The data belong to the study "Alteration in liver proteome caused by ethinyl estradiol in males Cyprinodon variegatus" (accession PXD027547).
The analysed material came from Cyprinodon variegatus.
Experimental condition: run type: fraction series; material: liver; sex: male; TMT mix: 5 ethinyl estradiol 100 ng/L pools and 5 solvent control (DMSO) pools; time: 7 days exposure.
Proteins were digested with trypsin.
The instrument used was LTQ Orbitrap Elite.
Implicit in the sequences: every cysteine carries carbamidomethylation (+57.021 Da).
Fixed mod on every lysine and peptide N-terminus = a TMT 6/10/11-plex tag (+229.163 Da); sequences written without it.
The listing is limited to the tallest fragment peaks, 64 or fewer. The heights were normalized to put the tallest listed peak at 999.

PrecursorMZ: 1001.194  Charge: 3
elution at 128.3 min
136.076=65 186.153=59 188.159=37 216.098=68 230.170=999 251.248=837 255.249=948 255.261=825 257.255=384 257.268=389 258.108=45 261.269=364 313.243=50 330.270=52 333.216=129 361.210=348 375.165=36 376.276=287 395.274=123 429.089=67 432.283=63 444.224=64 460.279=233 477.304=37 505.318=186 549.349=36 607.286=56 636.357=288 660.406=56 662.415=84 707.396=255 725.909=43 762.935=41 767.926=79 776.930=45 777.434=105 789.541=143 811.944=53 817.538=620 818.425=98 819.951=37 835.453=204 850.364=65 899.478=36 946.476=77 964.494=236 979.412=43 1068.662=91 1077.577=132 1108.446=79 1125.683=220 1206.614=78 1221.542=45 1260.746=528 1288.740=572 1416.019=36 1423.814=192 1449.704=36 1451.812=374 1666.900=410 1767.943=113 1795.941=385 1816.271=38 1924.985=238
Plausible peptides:
  MVKPPGGYYTNEEIEQAMEK: 99%
Molecular formula: C125[13C]12H216N27[15N]3O40S2
Bond coverage: 17 of 19
From protein: Alanine--glyoxylate aminotransferase (A0A3Q2FHK7)
Protein positions: 162-181
Organism: Cyprinodon variegatus
Order taken from the database: P4-G6
Ion assignments: 230.170 -> tag ion; 817.538 -> b3; 1288.740 -> b8; 1260.746 -> a8; 1666.900 -> b11; 1795.941 -> b12; 1451.812 -> b9; 361.210 -> b1; 636.357 -> y3; 376.276 -> y1; 707.396 -> y4; 1924.985 -> b13; 964.494 -> y6; 460.279 -> b2; 1125.683 -> b7; 835.453 -> y5; 1423.814 -> a9; 505.318 -> y2; 789.541 -> a3; 1077.577 -> y7; 333.216 -> a1; 1767.943 -> a12; 818.425 -> y5-NH3; 1068.662 -> b6; 767.926 -> b10-H2O^2; 1206.614 -> y8; 946.476 -> y6-H2O; 216.098 -> int. TN; 136.076 -> imm(Y); 432.283 -> a2; 258.108 -> int. EQ; 776.930 -> b10^2; 375.165 -> int. PGGY; 1449.704 -> y10